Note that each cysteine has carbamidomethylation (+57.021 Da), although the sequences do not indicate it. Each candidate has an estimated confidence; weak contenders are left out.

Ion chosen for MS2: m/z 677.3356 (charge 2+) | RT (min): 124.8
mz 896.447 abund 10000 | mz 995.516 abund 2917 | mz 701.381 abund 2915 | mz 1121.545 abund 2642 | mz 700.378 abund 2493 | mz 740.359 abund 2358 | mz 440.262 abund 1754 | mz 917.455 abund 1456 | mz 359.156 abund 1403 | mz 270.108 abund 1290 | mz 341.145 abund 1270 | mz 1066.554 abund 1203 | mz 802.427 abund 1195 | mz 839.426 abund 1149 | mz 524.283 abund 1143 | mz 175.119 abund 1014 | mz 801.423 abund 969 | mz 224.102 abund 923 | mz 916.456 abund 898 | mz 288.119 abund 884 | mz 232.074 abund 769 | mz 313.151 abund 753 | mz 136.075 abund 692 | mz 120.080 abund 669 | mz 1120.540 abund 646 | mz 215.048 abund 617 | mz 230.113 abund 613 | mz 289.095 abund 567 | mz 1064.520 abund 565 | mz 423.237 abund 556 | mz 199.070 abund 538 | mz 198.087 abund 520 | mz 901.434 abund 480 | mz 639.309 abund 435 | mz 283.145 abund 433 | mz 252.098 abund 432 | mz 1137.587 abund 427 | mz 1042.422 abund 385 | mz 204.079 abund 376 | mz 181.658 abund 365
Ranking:
1. ESAAVGVTDTTFR, 0.99
Formula: C57H92N16O22
Precursor error: -0.4 ppm
Share of listed intensity explained: 55%
Bond coverage: 10 of 12
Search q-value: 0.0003
Source protein: Pyruvate carboxylase (pca, I6YEU0)
Position in protein: 520-532
Species: Mycobacterium tuberculosis
Observed mass: 1352.657 Da
Order not fixed by the main ion series: E1-S2, T11-F12
Assignments: 896.447: y8; 995.516: y9; 740.359: y6; 359.156: b4; 270.108: b3-H2O; 341.145: b4-H2O; 1066.554: y10; 839.426: y7; 524.283: y4; 175.119: y1; 288.119: b3; 120.080: imm F; 230.113: SAA internal; 423.237: y3; 199.070: b2-H2O; 639.309: y5; 1137.587: y11
Another precursor seems to contribute: ACGFDTPYPPAR, 2+, precursor 676.31. Ions: 232.074: b2; 289.095: b3; 440.262: y4; 700.378: y6; 801.423: y7; 916.456: y8; 1120.540: y10

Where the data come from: This sample is of Mycobacterium tuberculosis H37Rv origin. Enzymatic digestion was performed using trypsin. Measured on Orbitrap Eclipse.